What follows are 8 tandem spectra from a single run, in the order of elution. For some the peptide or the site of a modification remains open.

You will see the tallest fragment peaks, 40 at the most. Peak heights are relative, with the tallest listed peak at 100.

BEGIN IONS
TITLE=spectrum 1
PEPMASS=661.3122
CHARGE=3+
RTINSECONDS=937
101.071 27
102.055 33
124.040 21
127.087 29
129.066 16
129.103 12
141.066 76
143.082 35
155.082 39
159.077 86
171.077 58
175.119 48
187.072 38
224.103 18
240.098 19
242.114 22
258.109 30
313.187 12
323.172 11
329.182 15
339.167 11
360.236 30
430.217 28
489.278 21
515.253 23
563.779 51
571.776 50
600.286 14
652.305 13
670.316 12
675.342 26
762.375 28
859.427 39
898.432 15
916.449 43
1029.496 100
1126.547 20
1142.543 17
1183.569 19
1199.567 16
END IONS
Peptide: GEPGSVGAQGP[+15.9949]P[+15.9949]GPSGEEGKR
Est. probability: 45%
Alternatives: GEP[+15.9949]GSVGAQGPP[+15.9949]GPSGEEGKR 30%
The doubt is over which residue is modified.
Peak assignments, assuming the first:
- y1, 175.119
- y3, 360.236
- y4, 489.278
- y6, 675.342
- y7, 762.375
- y8, 859.427
- y8++, 430.217
- y9, 916.449
- y10, 1029.496
- y10++, 515.253
- y11, 1142.543
- y11++, 571.776
- y12, 1199.567
- y12++, 600.286
- y19++, 898.432
- b2, 187.072
- a2, 159.077
- internal PG-CO, 127.087
- internal GA, 129.066
- internal GP[+15.9949]-CO, 143.082
- internal PG, 155.082
- internal GP[+15.9949], 171.077
- internal PGS-H2O, 224.103
- internal PGS, 242.114
- Imm-Q, 101.071
- Imm-E, 102.055

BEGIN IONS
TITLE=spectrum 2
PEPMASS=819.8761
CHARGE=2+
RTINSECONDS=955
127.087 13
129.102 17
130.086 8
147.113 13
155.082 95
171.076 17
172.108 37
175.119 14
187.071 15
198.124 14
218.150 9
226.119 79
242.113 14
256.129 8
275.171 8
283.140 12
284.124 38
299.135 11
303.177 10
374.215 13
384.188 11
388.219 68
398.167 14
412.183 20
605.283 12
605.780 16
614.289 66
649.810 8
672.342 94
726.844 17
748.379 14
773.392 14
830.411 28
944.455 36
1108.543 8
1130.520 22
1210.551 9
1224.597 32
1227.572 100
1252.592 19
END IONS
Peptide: GEPGAPGENGTP[+15.9949]GQAGAR
Est. probability: 70%
Peak assignments:
- y1, 175.119
- y3, 303.177
- y4, 374.215
- y7, 672.342
- y8, 773.392
- y9, 830.411
- y10, 944.455
- y12, 1130.520
- y13, 1227.572
- y13++, 614.289
- y14++, 649.810
- y16++, 726.844
- b2, 187.071
- b3, 284.124
- b5, 412.183
- y13-NH3, 1210.551
- y13-H2O++, 605.283
- y13-NH3++, 605.780
- a3, 256.129
- a5, 384.188
- internal PG-CO, 127.087
- internal PG, 155.082
- internal P[+15.9949]G, 171.076
- internal PGA, 226.119
- internal GAPG, 283.140
- internal P[+15.9949]GQ, 299.135
- internal PGEN, 398.167

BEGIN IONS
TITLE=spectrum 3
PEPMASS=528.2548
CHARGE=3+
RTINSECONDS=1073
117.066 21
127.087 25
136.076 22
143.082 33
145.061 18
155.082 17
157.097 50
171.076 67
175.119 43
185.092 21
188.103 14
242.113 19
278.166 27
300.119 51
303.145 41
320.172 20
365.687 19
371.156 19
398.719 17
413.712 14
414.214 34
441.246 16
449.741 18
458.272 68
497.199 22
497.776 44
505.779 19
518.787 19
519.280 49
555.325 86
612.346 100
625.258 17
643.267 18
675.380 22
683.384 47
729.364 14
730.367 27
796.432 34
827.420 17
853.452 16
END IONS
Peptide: GSP[+15.9949]GEAGSAGP[+15.9949]AGPP[+15.9949]GLR
Est. probability: 30%
Peak assignments:
- y1, 175.119
- y4, 458.272
- y5, 555.325
- y5++, 278.166
- y6, 612.346
- y7, 683.384
- y8, 796.432
- y8++, 398.719
- y9, 853.452
- b2, 145.061
- y4-NH3, 441.246
- b6-H2O, 497.199
- a2, 117.066
- internal GP-CO, 127.087
- internal P[+15.9949]G-CO, 143.082
- internal GP, 155.082
- internal P[+15.9949]A-CO, 157.097
- internal P[+15.9949]G, 171.076
- internal P[+15.9949]A, 185.092
- internal AGP[+15.9949], 242.113
- internal P[+15.9949]GE, 300.119
- internal P[+15.9949]GEA, 371.156

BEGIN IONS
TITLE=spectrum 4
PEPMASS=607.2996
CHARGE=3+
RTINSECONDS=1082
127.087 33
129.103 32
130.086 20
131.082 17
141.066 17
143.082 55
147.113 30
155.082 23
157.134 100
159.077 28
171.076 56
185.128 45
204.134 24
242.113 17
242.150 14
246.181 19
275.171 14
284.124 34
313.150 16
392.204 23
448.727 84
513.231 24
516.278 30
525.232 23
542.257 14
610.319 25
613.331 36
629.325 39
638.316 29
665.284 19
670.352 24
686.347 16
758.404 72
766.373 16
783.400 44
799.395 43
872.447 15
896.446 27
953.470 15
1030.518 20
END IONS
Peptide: TGP[+15.9949]P[+15.9949]GPSGIAGP[+15.9949]P[+15.9949]GPP[+15.9949]GAAGK
Est. probability: 30%
Alternatives: TGPP[+15.9949]GP[+15.9949]SGIAGP[+15.9949]P[+15.9949]GPP[+15.9949]GAAGK 30%
The doubt is over which residue is modified.
Peak assignments, assuming the first:
- y1, 147.113
- y2, 204.134
- y3, 275.171
- y6, 516.278
- y7, 613.331
- y8, 670.352
- y9, 783.400
- y9++, 392.204
- y10, 896.446
- y10++, 448.727
- y11, 953.470
- b2, 159.077
- y1-H2O, 129.103
- y1-NH3, 130.086
- y9-NH3, 766.373
- b2-H2O, 141.066
- b8-H2O, 665.284
- a2, 131.082
- internal GPS, 242.113
- internal GIA, 242.150
- internal GP[+15.9949]P[+15.9949], 284.124
- internal P[+15.9949]GAA, 313.150
- internal P[+15.9949]P[+15.9949]GPSG, 525.232

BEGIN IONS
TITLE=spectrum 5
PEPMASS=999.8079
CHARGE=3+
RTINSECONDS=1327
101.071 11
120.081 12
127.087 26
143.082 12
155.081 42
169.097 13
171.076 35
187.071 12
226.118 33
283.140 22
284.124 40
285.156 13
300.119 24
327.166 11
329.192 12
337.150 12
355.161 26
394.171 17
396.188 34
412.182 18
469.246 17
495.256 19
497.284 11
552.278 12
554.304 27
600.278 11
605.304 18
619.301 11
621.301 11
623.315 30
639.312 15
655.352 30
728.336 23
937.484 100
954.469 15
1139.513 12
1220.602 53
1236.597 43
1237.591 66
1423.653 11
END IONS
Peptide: GPP[+15.9949]GAVGAP[+15.9949]GPQGFQGPAGEP[+15.9949]GEPGQTGPAGPR
Est. probability: 20%
Alternatives: GPP[+15.9949]GAVGAP[+15.9949]GP[+15.9949]QGFQGPAGEPGEPGQTGPAGPR 5%
The doubt is over which residue is modified.
Peak assignments, assuming the first:
- y3, 329.192
- y5, 497.284
- y6, 554.304
- y7, 655.352
- y10, 937.484
- y10++, 469.246
- y13, 1236.597
- b2, 155.081
- b5, 396.188
- b6, 495.256
- b7, 552.278
- b8, 623.315
- b8-H2O, 605.304
- a2, 127.087
- internal P[+15.9949]G-CO, 143.082
- internal PA, 169.097
- internal P[+15.9949]G, 171.076
- internal GE, 187.071
- internal PQ, 226.118
- internal GPQ, 283.140
- internal GEP, 284.124
- internal GAVG, 285.156
- internal GEP[+15.9949], 300.119
- internal TGPA, 327.166
- internal PAGE, 355.161
- internal EPGQ, 412.182
- internal P[+15.9949]GPQGF, 600.278
- Imm-Q, 101.071
- Imm-F, 120.081
- y13 M+1, 1237.591

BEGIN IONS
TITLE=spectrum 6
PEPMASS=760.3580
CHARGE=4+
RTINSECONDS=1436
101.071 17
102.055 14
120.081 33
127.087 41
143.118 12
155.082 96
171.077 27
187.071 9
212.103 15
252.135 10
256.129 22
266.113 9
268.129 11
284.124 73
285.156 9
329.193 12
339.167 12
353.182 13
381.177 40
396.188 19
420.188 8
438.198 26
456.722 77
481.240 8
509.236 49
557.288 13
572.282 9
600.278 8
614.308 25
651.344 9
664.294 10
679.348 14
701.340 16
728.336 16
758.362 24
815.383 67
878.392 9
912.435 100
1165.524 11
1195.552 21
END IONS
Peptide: GLP[+15.9949]GPP[+15.9949]GAP[+15.9949]GPQGFQGPPGEPGEPGGSGPMGPR
Est. probability: 30%
Peak assignments:
- y3, 329.193
- y5, 557.288
- y6, 614.308
- y7, 701.340
- y8, 758.362
- y9, 815.383
- y10, 912.435
- y10++, 456.722
- y13, 1195.552
- a2, 143.118
- internal GP-CO, 127.087
- internal GP, 155.082
- internal P[+15.9949]G, 171.077
- internal GE, 187.071
- internal PGG, 212.103
- internal GPP, 252.135
- internal PGE-H2O, 266.113
- internal P[+15.9949]GP, 268.129
- internal PGE, 284.124
- internal PP[+15.9949]GA, 339.167
- internal P[+15.9949]GPP[+15.9949], 381.177
- internal P[+15.9949]GPQ, 396.188
- internal P[+15.9949]GPP[+15.9949]G, 438.198
- internal P[+15.9949]GPP[+15.9949]GA, 509.236
- internal P[+15.9949]GPQGF, 600.278
- Imm-Q, 101.071
- Imm-E, 102.055
- Imm-F, 120.081

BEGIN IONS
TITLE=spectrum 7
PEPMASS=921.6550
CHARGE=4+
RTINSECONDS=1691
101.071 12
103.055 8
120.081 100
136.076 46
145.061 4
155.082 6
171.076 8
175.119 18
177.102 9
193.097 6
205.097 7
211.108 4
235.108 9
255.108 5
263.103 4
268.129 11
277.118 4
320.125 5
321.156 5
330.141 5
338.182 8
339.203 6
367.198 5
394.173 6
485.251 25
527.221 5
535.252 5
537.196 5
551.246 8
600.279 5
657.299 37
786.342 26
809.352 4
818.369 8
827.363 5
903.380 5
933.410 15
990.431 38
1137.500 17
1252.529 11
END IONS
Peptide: GSQGSQGPAGP[+15.9949]P[+15.9949]GPP[+15.9949]GPP[+15.9949]GPP[+15.9949]GVSGGGYDFGFEGDFYR
Est. probability: 5%
Alternatives: GSQGSQGPAGPP[+15.9949]GP[+15.9949]P[+15.9949]GPP[+15.9949]GPP[+15.9949]GVSGGGYDFGFEGDFYR 5%; GSQGSQGPAGPP[+15.9949]GPP[+15.9949]GP[+15.9949]P[+15.9949]GPP[+15.9949]GVSGGGYDFGFEGDFYR 5%; GSQGSQGPAGPP[+15.9949]GPP[+15.9949]GPP[+15.9949]GP[+15.9949]P[+15.9949]GVSGGGYDFGFEGDFYR 5%
The doubt is over which residue is modified.
Peak assignments, assuming the first:
- y1, 175.119
- y2, 338.182
- y3, 485.251
- y4, 600.279
- y5, 657.299
- y6, 786.342
- y7, 933.410
- y8, 990.431
- y9, 1137.500
- y10, 1252.529
- b2, 145.061
- b4, 330.141
- b10, 827.363
- y2-NH3, 321.156
- b3-H2O, 255.108
- b6-H2O, 527.221
- b10-H2O, 809.352
- internal GP, 155.082
- internal GP[+15.9949], 171.076
- internal FG-CO, 177.102
- internal FG, 205.097
- internal PP[+15.9949], 211.108
- internal DF-CO, 235.108
- internal DF, 263.103
- internal P[+15.9949]GP, 268.129
- internal FE, 277.118
- internal DFG, 320.125
- internal PP[+15.9949]GV, 367.198
- internal P[+15.9949]GPP[+15.9949]GP, 535.252
- internal P[+15.9949]P[+15.9949]GPP[+15.9949]G, 551.246
- Imm-Q, 101.071
- Imm-F, 120.081
- Imm-Y, 136.076

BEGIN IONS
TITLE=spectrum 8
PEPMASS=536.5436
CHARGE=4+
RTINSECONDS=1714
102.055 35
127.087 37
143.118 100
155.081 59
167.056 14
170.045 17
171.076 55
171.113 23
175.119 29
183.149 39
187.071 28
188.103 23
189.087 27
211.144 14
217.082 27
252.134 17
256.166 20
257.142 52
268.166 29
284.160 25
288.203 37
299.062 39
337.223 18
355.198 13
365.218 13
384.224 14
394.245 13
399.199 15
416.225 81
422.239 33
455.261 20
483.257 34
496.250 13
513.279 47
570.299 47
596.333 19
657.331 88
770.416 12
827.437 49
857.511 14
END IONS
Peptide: GLP[+15.9949]GIAGALGEPGPLGISGPP[+15.9949]GAR
Est. probability: 25%
Alternatives: GLPGIAGALGEP[+15.9949]GPLGISGPP[+15.9949]GAR 5%
The doubt is over which residue is modified.
Peak assignments, assuming the first:
- y1, 175.119
- y4, 416.225
- y5, 513.279
- y5++, 257.142
- y6, 570.299
- y7, 657.331
- y8, 770.416
- y9, 827.437
- y13++, 596.333
- b2, 171.113
- b3, 284.160
- y4-NH3, 399.199
- y5-NH3, 496.250
- a2, 143.118
- a3, 256.166
- internal PG-CO, 127.087
- internal PG, 155.081
- internal P[+15.9949]G, 171.076
- internal PL-CO, 183.149
- internal GE, 187.071
- internal PL, 211.144
- internal PGP, 252.134
- internal GPL, 268.166
- internal P[+15.9949]GIA, 355.198
- internal PGPL, 365.218
- internal PGPLG, 422.239
- internal P[+15.9949]GIAGA, 483.257
- Imm-E, 102.055

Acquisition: organism=Mus musculus. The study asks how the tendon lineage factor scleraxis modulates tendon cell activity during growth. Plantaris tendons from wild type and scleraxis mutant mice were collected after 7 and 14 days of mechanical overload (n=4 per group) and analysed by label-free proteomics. Recorded for this sample: material: plantaris tendon; genotype: scleraxis mutant; treatment: mechanical overload; time: 7 days overload; extract: 4 M guanidine-HCl soluble fraction. The protease here was trypsin. The instrument was Q Exactive.